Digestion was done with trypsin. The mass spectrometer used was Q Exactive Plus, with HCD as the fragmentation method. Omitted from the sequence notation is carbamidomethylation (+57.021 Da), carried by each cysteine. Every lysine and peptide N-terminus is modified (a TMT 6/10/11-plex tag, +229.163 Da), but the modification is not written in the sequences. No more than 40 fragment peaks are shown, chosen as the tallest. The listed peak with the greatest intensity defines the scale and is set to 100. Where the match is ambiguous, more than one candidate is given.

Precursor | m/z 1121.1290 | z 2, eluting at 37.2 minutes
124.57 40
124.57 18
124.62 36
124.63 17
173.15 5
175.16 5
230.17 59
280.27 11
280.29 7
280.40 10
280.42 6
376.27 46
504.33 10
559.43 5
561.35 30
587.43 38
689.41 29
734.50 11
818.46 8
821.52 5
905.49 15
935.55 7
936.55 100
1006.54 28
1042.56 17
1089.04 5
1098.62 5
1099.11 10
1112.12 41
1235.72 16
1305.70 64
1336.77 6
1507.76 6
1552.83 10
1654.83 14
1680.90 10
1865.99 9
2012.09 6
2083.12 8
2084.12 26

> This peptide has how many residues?
Number of residues: 13.

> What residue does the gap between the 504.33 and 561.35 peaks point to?
The interval measures 57.02 and matches glycine (G), residue mass 57.02.

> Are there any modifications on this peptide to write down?
No modifications to list.

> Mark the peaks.
* 376.27 = y1 +K
* 504.33 = y2 +Q
* 561.35 = y3 +G
* 689.41 = y4 +Q
* 818.46 = y5 +E
* 905.49 = y6 +S
* 1006.54 = y7 +T
* 1305.70 = y9 +WI
* 1507.76 = y11 +SD
* 1654.83 = y12 +F
* 587.43 = b1 +K
* 734.50 = b2 +F
* 821.52 = b3 +S
* 936.55 = b4 +D
* 1235.72 = b6 +WI
* 1336.77 = b7 +T
* 1552.83 = b9 +SE
* 1680.90 = b10 +Q
* 1865.99 = b12 +GQ
* 559.43 = a1
* 1112.12 = parent-H2O²⁺
* 230.17 = whole tag

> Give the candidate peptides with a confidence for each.
KFSDWITSEQGQK
ID confidence: 99%

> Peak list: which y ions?
y1, y2, y3, y4, y5, y6, y7, y9, y11 and y12.

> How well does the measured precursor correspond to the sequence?
By calculation the m/z is 1121.1278, which means an error of +1.1 ppm.